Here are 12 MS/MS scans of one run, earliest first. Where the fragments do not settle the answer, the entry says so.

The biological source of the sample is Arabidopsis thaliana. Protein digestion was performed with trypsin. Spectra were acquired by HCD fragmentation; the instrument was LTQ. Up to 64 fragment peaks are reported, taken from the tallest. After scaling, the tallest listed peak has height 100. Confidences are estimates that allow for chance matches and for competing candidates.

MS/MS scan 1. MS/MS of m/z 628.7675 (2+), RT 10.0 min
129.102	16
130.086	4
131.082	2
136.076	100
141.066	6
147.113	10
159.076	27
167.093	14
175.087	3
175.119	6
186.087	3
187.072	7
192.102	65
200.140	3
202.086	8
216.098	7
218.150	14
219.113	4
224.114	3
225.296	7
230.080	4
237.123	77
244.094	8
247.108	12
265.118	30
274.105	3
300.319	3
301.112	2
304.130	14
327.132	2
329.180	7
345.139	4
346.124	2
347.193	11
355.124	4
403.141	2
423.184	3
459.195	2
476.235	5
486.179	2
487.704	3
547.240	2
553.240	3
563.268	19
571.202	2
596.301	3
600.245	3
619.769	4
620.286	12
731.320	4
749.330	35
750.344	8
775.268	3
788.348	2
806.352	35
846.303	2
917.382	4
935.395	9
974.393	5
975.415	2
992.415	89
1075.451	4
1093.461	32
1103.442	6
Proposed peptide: YTGEGE[+57.0215]SEEAK (confidence 0.65); or YTGE[+57.0215]GESEEAK (confidence 0.10)
Peak assignments, assuming the first:
mz,ion
136.076,immonium Y
992.415,y9+
237.123,a2+
749.330,y6+
806.352,y7+
1093.461,y10+
265.118,b2+
159.076,internal TG
563.268,y5+
129.102,y1-H2O+
218.150,y2+
304.130,b3-H2O+
247.108,b2-H2O+
347.193,y3+
147.113,y1+
935.395,y8+
244.094,internal GE[+57.0215]
329.180,y3-H2O+
216.098,internal GE[+57.0215]-CO
187.072,internal GE
141.066,internal TG-H2O
476.235,y4+
1075.451,y10-H2O+
917.382,y8-H2O+
130.086,y1-NH3+
731.320,y6-H2O+
345.139,internal TGEG
274.105,internal E[+57.0215]S
487.704,y9-H2O++
200.140,y2-H2O+
131.082,internal TG-CO
547.240,y10++
346.124,internal SEE
788.348,y7-H2O+
459.195,y8-H2O++

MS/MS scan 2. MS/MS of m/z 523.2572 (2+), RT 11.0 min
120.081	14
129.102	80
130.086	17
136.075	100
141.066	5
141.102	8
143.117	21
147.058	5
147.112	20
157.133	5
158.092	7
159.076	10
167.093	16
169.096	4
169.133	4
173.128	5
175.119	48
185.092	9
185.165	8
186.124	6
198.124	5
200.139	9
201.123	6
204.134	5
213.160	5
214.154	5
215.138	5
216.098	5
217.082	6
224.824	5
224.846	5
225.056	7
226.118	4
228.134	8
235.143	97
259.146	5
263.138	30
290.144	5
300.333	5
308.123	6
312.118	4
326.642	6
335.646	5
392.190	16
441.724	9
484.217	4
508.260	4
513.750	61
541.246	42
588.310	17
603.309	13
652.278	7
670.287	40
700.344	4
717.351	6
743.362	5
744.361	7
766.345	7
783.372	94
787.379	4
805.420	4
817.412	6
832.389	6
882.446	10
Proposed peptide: YVLEGH[+57.0215]DR (confidence 0.70)
Peak assignments:
mz,ion
136.075,immonium Y
235.143,a2+
783.372,y6+
175.119,y1+
541.246,y4+
670.287,y5+
263.138,b2+
392.190,y6++
882.446,y7+
441.724,y7++
185.165,internal VL-CO
652.278,y5-H2O+
158.092,y1-NH3+
766.345,y6-NH3+
326.642,y5-H2O++
290.144,y2+
335.646,y5++
213.160,internal VL

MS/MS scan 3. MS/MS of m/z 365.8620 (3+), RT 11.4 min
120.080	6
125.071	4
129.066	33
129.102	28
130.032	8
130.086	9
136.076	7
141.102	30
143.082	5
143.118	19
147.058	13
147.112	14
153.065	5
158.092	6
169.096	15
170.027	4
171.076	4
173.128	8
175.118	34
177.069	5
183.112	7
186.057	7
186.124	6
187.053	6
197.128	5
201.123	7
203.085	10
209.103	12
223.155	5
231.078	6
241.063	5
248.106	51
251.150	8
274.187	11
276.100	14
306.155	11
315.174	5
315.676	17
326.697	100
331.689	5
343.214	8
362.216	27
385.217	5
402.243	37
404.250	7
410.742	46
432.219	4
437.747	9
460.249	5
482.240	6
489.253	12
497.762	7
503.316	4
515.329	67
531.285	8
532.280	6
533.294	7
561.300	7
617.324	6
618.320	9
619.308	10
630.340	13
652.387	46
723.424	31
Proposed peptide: TC[+71.0371]PAHLQVR (confidence 0.90)
Molecular formula: C46H78N16O13S
Calculated monoisotopic mass: 1094.5655 Da
Residues whose order the peaks leave open: none
Peak assignments:
mz,ion
326.697,y5++
515.329,y4+
248.106,a2+
410.742,y7++
652.387,y5+
402.243,y3+
175.118,y1+
723.424,y6+
141.102,internal PA-CO
362.216,y6++
169.096,internal PA
276.100,b2+
489.253,y8-NH3++
209.103,internal AH
306.155,internal PAH
274.187,y2+
251.150,internal HL
497.762,y8++
158.092,y1-NH3+
223.155,internal HL-CO
385.217,y3-NH3+

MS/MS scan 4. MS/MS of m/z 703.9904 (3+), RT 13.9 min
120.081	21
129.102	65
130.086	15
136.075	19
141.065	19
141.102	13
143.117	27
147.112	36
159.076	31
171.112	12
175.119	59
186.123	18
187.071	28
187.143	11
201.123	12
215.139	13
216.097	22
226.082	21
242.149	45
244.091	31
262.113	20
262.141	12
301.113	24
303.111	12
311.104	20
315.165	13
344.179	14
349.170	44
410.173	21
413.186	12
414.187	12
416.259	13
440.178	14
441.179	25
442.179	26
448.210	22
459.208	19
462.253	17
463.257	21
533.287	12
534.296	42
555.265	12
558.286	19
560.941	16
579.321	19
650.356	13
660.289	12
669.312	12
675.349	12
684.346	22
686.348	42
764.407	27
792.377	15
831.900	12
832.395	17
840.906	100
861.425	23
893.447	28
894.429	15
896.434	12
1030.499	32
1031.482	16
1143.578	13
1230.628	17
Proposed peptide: GENEPSEHSIHENAYGLAR (confidence 0.99)
Molecular formula: C88H132N28O33
Calculated monoisotopic mass: 2108.9512 Da
Residues whose order the peaks leave open: G1-E2, S6-E7, G16-A18
Peak assignments:
mz,ion
840.906,y15++
175.119,y1+
242.149,internal GLA
1030.499,y9+
159.076,a2+
893.447,y8+
187.071,b2+
764.407,y7+
301.113,b3+
684.346,y12++
136.075,immonium Y
579.321,y5+
1230.628,y11+
832.395,y15-NH3++
792.377,y14++
416.259,y4+
1143.578,y10+
650.356,y6+
675.349,y12-H2O++
896.434,y16-H2O++
831.900,y15-H2O++

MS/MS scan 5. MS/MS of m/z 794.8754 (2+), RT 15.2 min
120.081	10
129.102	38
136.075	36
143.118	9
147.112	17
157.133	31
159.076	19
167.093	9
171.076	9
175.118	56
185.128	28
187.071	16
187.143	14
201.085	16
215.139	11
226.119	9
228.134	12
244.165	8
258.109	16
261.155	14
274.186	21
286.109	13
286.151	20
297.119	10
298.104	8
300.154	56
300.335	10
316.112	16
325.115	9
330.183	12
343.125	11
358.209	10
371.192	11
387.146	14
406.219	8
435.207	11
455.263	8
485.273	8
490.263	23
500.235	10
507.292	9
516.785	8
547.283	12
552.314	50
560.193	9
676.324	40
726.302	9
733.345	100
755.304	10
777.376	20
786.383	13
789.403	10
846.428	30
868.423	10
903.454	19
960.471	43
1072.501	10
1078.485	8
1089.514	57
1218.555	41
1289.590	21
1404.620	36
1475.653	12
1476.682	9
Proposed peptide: IADAEENLGESE[+57.0215]VR (confidence 0.40); or IADAEENLGE[+57.0215]SEVR (confidence 0.30)
Peak assignments, assuming the first:
mz,ion
733.345,y6+
1089.514,y9+
175.118,y1+
300.154,b3+
960.471,y8+
1218.555,y10+
676.324,y5+
1404.620,y12+
157.133,a2+
846.428,y7+
185.128,b2+
1289.590,y11+
274.186,y2+
159.076,internal AD-CO
187.071,internal AD
258.109,internal ADA
201.085,internal AE
316.112,internal DAE
1475.653,y13+
547.283,y4+
228.134,internal NL
371.192,b4+
500.235,b5+
298.104,internal DAE-H2O

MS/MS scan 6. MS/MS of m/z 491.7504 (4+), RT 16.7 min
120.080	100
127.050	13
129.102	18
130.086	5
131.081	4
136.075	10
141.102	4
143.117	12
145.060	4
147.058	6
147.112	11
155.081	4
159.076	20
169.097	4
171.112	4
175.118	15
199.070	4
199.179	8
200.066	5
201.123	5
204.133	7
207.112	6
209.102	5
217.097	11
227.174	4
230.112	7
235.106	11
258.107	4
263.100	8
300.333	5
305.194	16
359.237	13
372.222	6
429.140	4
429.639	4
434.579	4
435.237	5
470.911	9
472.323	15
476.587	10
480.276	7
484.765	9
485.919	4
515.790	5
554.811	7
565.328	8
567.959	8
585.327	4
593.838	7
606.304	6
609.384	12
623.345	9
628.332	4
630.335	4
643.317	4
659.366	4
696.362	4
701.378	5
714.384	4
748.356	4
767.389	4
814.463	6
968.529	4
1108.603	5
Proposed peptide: FDAE[+57.0215]QAHGANSGIHIALR (confidence 0.20); or FDAEQAH[+57.0215]GANSGIHIALR (confidence 0.10); or [+57.0215]-FDAEQAHGANSGIHIALR (confidence 0.05)
Peak assignments, assuming the first:
mz,ion
120.080,immonium F
305.194,y5++
472.323,y4+
175.118,y1+
359.237,y3+
127.050,internal SG-H2O
143.117,internal GI-CO
609.384,y5+
235.106,a2+
623.345,y12++
263.100,b2+
567.959,y16+++
230.112,internal AE[+57.0215]-CO
554.811,y11++
606.304,y17+++
1108.603,y11+
209.102,internal AH
258.107,internal AE[+57.0215]
171.112,internal GI
714.384,y14-NH3++
145.060,internal SG

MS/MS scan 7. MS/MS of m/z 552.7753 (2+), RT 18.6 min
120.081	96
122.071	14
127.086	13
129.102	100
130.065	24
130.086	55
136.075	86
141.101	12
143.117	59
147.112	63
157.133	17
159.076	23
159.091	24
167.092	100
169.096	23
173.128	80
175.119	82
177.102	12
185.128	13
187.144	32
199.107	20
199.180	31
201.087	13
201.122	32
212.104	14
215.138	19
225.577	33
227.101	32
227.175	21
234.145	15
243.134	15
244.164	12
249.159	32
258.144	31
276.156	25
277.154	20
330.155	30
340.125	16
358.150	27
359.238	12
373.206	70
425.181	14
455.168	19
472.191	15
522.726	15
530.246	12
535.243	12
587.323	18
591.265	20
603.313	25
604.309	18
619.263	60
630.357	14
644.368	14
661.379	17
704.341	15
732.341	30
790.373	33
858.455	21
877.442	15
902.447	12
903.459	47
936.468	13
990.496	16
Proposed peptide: H[+57.0215]YNFLPEK (confidence 0.40); or [+57.0215]-HYNFLPEK (confidence 0.35)
Peak assignments, assuming the first:
mz,ion
129.102,y1-H2O+
167.092,a1+
120.081,immonium F
136.075,immonium Y
373.206,y3+
147.112,y1+
619.263,b4+
130.086,y1-NH3+
258.144,y2-H2O+
330.155,a2+
732.341,b5+
358.150,b2+
276.156,y2+
591.265,a4+
455.168,b3-NH3+
472.191,b3+
425.181,internal YNF

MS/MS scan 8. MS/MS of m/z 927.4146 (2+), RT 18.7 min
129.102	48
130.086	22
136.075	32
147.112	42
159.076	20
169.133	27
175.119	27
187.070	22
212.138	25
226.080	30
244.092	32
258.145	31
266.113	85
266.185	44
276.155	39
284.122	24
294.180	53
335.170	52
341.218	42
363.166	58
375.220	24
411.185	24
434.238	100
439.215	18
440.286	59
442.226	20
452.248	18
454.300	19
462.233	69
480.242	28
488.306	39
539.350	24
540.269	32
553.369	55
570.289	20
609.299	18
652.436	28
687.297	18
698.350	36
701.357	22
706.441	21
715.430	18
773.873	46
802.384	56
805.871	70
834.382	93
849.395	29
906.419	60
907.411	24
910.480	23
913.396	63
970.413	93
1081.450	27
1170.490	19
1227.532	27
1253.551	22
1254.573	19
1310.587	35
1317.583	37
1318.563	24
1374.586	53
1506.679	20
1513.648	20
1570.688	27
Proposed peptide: EGPPVFEQPE[+57.0215]M[+15.9949]TYEK (confidence 0.70)
Peak assignments:
mz,ion
834.382,y13++
970.413,y7+
266.113,b3-H2O+
462.233,b5-H2O+
906.419,y7-CH4SO+
363.166,b4-H2O+
802.384,y13-CH4SO++
1374.586,y10+
294.180,internal PPV
129.102,y1-H2O+
147.112,y1+
276.155,y2+
698.350,internal PPVFEQ
1310.587,y10-CH4SO+
540.269,y4+
136.075,immonium Y
258.145,y2-H2O+
480.242,b5+
1227.532,y9+
1081.450,y8-NH3+
1570.688,y12+
284.122,b3+
130.086,y1-NH3+
187.070,b2+
159.076,a2+
570.289,internal PPVFE
609.299,b6-H2O+
452.248,a5+
439.215,y3+
687.297,y5+

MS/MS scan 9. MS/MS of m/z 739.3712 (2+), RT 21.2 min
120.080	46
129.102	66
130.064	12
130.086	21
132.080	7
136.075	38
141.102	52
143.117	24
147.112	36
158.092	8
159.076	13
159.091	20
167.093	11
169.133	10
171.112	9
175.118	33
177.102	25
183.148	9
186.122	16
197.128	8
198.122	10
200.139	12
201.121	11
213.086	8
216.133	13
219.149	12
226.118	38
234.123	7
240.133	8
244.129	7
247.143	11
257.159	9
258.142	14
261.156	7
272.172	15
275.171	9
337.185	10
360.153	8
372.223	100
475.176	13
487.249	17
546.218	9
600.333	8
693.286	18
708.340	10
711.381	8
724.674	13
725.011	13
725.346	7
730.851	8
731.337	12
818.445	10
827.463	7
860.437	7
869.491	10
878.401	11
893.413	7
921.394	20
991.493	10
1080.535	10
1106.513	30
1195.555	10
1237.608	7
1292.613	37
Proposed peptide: [+57.0215]-KPDFDAFIDPQK (confidence 0.80); or K[+57.0215]PDFDAFIDPQK (confidence 0.10)
Peak assignments, assuming the first:
mz,ion
372.223,y3+
129.102,y1-H2O+
120.080,immonium F
1292.613,y11+
147.112,y1+
1106.513,b9+
130.086,y1-NH3+
693.286,internal PDFDAF
487.249,y4+
186.122,b1+
258.142,y2-NH3+
731.337,b6+
878.401,b7+
991.493,b8+
1080.535,y9+
818.445,y7+
1195.555,y10+
275.171,y2+
546.218,internal PDFDA
257.159,y2-H2O+
360.153,internal PDF
730.851,precursor-NH3++
600.333,y5+

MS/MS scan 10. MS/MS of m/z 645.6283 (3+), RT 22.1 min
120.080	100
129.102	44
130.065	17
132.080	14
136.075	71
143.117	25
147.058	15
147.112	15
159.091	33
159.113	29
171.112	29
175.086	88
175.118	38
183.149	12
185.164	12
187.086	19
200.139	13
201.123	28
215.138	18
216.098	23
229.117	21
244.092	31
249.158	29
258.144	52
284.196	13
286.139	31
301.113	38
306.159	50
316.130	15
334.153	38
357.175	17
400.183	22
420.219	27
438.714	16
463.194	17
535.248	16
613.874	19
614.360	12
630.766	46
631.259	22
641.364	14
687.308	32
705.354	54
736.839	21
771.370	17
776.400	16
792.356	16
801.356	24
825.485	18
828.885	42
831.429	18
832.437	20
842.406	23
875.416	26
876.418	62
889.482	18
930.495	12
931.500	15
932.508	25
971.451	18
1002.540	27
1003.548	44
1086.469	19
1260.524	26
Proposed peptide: FWEVIC[+71.0371]DEHGIDSTGR (confidence 0.90)
Molecular formula: C84H123N23O28S
Calculated monoisotopic mass: 1933.8629 Da
Residues whose order the peaks leave open: F1-W2, G10-I11, S13-G15
Peak assignments:
mz,ion
120.080,immonium F
705.354,y7+
306.159,a2+
630.766,y11++
175.118,y1+
334.153,b2+
159.091,immonium W
687.308,y12++
286.139,internal GID
420.219,y4+
1260.524,y11+
801.356,y14++
842.406,y8+
736.839,y13++
1086.469,y10+
971.451,y9+
463.194,b3+
792.356,y14-H2O++
535.248,y5+

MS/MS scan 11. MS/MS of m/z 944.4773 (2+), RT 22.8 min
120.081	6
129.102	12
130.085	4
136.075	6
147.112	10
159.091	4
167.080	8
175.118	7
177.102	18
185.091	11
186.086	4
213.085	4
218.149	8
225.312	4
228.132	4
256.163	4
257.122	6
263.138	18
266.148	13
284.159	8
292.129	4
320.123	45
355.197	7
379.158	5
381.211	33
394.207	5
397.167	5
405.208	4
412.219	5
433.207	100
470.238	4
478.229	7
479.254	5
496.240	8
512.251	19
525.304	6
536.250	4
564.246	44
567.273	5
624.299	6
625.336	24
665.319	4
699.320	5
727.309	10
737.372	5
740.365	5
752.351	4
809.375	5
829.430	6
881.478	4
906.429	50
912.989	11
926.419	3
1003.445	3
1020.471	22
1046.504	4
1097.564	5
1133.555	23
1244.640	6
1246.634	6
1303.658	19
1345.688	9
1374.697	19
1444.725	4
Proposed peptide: ETPSVAGIINPGSE[+57.0215]GFQK (confidence 0.75)
Peak assignments:
mz,ion
906.429,y8+
1133.555,y10+
1020.471,y9+
1303.658,y12+
1374.697,y13+
266.148,internal PSV-H2O
129.102,y1-H2O+
147.112,y1+
284.159,internal PSV
496.240,b5-H2O+
355.197,internal PSVA
525.304,internal PSVAGI
120.081,immonium F
829.430,y16++
624.299,b7-H2O+
1246.634,y11+
479.254,y4+
809.375,y7+
412.219,internal PSVAG
737.372,b8-H2O+
397.167,b4-H2O+
567.273,y10++
130.085,y1-NH3+
665.319,y5+
752.351,y6+
405.208,y3-NH3+
213.085,b2-H2O+
228.132,internal VAG
1003.445,y9-NH3+

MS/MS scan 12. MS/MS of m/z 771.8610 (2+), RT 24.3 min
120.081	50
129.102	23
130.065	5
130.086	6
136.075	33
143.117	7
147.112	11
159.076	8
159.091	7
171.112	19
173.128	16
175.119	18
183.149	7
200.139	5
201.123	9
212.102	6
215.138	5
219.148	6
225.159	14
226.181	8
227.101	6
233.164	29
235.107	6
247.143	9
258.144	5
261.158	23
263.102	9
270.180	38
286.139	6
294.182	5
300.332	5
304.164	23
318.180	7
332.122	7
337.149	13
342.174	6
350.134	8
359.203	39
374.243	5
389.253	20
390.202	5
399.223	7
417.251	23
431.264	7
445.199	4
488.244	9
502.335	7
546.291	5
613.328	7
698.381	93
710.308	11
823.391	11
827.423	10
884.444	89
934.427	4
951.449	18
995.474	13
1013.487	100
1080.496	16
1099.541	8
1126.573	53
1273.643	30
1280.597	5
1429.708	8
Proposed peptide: FDSLEQLD[+57.0215]EFSR (confidence 0.40); or FDSLEQLDE[+57.0215]FSR (confidence 0.35)
Peak assignments, assuming the first:
mz,ion
120.081,immonium F
951.449,y7+
175.119,y1+
1080.496,y8+
710.308,y5+
823.391,y6+
263.102,b2+
350.134,b3+
332.122,b3-H2O+
235.107,a2+
1280.597,y10+
934.427,y7-NH3+